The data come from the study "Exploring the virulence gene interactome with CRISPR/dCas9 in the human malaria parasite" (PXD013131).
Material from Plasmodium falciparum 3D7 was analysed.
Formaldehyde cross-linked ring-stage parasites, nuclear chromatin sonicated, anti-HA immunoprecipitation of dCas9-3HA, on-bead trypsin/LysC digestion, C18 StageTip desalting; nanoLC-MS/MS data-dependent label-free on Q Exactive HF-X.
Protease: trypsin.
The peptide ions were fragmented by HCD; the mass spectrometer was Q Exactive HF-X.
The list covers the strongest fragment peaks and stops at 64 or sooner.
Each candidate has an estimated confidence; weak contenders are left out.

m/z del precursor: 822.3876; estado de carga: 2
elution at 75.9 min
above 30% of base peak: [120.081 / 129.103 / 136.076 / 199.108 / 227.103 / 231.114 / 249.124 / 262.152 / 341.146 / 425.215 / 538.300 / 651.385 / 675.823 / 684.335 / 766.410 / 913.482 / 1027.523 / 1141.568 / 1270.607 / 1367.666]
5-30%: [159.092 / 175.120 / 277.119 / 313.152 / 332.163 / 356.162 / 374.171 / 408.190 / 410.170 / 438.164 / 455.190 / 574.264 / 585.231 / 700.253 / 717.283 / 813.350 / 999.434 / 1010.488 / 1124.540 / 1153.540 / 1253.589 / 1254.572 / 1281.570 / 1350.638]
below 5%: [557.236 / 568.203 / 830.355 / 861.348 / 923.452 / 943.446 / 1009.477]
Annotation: Imm-F = 120.081; Imm-Y = 136.076; y1 = 175.120; internal PE-CO = 199.108; internal PE = 227.103; a2 = 249.124; y2 = 262.152; b2 = 277.119; internal PEN = 341.146; b3-H2O = 356.162; b3 = 374.171; y3-NH3 = 408.190; y3 = 425.215; internal PENN = 455.190; y4 = 538.300; y5 = 651.385; y11-NH3++ = 675.823; y11++ = 684.335; internal PENNFD = 717.283; y6 = 766.410; b7-NH3 = 861.348; y7 = 913.482; y8-NH3 = 1010.488; y8 = 1027.523; y9-NH3 = 1124.540; y9 = 1141.568; y10-NH3 = 1253.589; y10 = 1270.607; y11-NH3 = 1350.638; y11 = 1367.666
Call: EFPENNFDLIYSR (firm)
PTMs: none
Chemical formula: C75H106N18O24
Mass error: -1.3 ppm
Matched intensity: 85%
Bonds covered: 11 of 12
Precursor neutral mass: 1642.761 Da
Stretches of unproven order: E1-F2